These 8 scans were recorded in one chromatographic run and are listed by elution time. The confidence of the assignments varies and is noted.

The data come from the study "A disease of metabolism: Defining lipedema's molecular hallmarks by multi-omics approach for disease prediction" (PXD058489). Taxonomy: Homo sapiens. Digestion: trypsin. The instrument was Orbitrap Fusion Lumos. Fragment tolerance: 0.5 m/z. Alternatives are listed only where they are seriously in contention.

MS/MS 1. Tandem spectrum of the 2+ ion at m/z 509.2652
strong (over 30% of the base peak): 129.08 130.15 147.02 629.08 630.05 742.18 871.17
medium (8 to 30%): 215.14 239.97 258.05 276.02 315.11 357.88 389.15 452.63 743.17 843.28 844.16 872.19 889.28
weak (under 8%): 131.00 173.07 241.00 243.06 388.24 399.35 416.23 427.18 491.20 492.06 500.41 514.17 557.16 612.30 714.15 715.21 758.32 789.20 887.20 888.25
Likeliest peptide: LERDDLEK
Confidence: 99%
Molecular formula: C42H72N12O17 | Precursor error: +2.0 ppm
Peaks accounted for: 129.08 y1-H2O+, 147.02 y1+, 215.14 a2+, 243.06 b2+, 258.05 y2-H2O+, 276.02 y2+, 315.11 b5++, 388.24 y6++, 389.15 y3+, 452.63 y7++, 514.17 b4+, 612.30 b5-NH3+, 629.08 b5+, 630.05 b5+ iso1, 742.18 b6+, 743.17 b6+ iso1, 758.32 y6-NH3+, 843.28 a7+, 871.17 b7+

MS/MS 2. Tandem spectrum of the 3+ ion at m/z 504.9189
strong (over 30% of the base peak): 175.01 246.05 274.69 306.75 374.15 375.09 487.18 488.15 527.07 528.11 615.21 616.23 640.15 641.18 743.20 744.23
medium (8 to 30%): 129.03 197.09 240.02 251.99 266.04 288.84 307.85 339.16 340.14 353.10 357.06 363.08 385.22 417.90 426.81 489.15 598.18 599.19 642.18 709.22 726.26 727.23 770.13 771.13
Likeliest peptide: QVAEQGGDLSPAANR
Confidence: 80%
Peaks accounted for: 175.01 y1+, 288.84 y2+, 598.18 y6-NH3+, 615.21 y6+

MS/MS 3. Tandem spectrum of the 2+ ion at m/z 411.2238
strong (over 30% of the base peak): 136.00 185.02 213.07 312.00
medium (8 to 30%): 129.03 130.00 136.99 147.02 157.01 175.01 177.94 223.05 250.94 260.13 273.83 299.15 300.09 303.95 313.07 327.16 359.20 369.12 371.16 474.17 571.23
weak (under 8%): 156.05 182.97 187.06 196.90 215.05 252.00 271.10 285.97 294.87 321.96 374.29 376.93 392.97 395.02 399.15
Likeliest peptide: YSPDVLK
Confidence: 85%
Molecular formula: C38H60N8O12 | Precursor error: -0.0 ppm
Peaks accounted for: 129.03 y1-H2O+, 147.02 y1+, 223.05 a2+, 250.94 b2+, 260.13 y2+, 359.20 y3+, 474.17 y4+, 571.23 y5+

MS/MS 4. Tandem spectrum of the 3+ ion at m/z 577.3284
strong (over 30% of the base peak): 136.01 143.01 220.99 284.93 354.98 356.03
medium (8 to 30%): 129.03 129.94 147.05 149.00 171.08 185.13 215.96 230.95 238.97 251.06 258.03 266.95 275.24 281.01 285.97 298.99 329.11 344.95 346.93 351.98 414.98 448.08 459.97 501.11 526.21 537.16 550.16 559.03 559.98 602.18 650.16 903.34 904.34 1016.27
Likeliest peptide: GISQTNLITTVTPEKK
Confidence: 95%
Molecular formula: C75H132N20O26 | Precursor error: +0.7 ppm
Peaks accounted for: 129.03 y1-H2O+, 143.01 a2+, 147.05 y1+, 171.08 b2+, 251.06 y4++, 258.03 b3+, 275.24 y2+, 501.11 y4+, 602.18 y5+, 903.34 y8+

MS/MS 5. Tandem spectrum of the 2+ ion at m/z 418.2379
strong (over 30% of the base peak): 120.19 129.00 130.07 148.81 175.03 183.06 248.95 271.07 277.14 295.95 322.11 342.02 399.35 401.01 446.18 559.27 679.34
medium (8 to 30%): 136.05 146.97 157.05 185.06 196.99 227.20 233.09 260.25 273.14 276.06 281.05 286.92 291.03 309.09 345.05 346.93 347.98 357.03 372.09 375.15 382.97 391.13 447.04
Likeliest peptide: unknown

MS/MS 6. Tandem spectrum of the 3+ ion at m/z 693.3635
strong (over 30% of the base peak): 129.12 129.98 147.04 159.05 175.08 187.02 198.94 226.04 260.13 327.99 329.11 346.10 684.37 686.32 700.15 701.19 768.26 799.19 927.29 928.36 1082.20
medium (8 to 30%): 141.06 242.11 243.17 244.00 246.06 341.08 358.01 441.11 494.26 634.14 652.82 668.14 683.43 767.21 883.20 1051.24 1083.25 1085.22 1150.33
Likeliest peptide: unidentified

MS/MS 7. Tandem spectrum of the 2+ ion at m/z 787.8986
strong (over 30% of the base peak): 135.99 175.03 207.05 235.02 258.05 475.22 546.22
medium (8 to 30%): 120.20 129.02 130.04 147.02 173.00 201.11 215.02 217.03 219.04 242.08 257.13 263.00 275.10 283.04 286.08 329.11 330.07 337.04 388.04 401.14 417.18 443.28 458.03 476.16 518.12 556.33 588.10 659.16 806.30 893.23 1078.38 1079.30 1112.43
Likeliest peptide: unknown

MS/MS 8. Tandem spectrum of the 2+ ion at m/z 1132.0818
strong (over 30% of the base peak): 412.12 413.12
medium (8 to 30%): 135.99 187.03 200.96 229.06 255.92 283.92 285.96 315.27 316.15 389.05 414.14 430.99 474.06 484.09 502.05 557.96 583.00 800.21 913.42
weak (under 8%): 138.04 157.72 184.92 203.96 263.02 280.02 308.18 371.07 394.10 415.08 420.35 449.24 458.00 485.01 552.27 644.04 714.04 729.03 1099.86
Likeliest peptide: no reliable match